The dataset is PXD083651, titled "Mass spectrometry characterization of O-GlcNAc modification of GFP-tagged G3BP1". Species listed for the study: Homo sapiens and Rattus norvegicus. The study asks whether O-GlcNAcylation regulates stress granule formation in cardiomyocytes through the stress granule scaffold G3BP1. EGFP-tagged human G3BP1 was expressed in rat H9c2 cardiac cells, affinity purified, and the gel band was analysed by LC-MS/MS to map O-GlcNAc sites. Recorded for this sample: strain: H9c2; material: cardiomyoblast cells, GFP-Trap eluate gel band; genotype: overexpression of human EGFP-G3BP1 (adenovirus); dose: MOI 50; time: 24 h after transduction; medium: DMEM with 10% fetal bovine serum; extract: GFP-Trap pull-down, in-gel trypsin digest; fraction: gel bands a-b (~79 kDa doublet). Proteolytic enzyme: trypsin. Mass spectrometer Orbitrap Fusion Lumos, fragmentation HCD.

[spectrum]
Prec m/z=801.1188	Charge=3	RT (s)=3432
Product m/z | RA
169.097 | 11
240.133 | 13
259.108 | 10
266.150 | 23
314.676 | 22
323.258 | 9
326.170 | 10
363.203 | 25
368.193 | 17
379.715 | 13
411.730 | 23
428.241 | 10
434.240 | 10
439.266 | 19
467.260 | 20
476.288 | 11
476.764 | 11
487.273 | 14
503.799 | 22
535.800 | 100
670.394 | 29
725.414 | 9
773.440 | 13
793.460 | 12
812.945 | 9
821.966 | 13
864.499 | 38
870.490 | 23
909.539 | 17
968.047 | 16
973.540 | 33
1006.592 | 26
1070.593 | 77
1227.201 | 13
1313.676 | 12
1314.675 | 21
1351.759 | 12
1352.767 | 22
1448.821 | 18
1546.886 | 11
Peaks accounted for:
* 973.540 = y8
* 487.273 = y8²⁺
* 1070.593 = y9 +P
* 535.800 = y9²⁺
* 1351.759 = y12 +PLA
* 1448.821 = y13 +P
* 773.440 = y14²⁺ +P
* 821.966 = y15²⁺ +P
* 870.490 = y16²⁺ +P
* 467.260 = b6
* 909.539 = y8-CH4SO
* 1006.592 = y9-CH4SO
* 503.799 = y9-CH4SO²⁺
* 439.266 = a6
* 169.097 = PA internal
* 240.133 = PAA internal
* 266.150 = APP internal
* 363.203 = APPP internal
* 434.240 = PAAPP internal
* 476.288 = PPPLA internal
* 1352.767 = y12 M+1
Rank 1: AGVPAAPPPPPPPLAPPLIM[Oxidation]ENLK as its M+1 isotope
Estimated confidence: probable
Not ruled out: none
PTMs: oxidation on M20
Molecular formula: C113H182N26O29S
Calculated monoisotopic mass: 2399.3287 Da
Matched intensity: 64%
Cleavages seen: 8 of 23
Protein: Leiomodin-1 (Lmod1, A0A0G2K0D3)
Species: Rattus norvegicus
Residues whose order the peaks leave open: A1-A6, P13-A15, P17-K24